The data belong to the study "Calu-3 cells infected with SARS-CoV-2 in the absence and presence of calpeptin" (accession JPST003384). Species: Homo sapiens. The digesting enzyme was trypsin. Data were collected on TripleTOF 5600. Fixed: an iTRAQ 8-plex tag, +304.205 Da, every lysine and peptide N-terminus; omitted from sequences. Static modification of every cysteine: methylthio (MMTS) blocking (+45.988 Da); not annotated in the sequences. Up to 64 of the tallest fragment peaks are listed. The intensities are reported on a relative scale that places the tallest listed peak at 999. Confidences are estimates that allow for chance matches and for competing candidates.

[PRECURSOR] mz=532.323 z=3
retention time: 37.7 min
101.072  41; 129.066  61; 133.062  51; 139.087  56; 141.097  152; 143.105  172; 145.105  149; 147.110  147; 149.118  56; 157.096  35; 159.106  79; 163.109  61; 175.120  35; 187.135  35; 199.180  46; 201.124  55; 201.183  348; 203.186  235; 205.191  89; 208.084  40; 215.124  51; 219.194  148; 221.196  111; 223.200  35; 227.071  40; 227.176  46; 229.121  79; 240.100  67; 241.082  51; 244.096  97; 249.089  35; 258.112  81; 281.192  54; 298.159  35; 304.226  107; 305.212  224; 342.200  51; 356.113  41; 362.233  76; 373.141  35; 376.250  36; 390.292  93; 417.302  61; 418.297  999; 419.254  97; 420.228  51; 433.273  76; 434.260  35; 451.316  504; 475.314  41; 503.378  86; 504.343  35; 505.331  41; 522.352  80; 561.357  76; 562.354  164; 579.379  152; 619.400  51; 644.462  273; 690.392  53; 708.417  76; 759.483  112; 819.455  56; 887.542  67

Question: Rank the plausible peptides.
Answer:
  LLLDQEQK	secure, 99%

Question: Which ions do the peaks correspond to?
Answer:
* 451.316 = y1
* 579.379 = y2
* 708.417 = y3
* 418.297 = b1
* 644.462 = b3
* 759.483 = b4
* 887.542 = b5
* 562.354 = y2-NH3
* 819.455 = y4-NH3
* 503.378 = a2
* 342.200 = int LLD
* 101.072 = immonium Q
* 305.212 = whole tag

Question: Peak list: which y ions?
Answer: y1, y2 and y3.

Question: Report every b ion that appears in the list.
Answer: b1, b3, b4 and b5.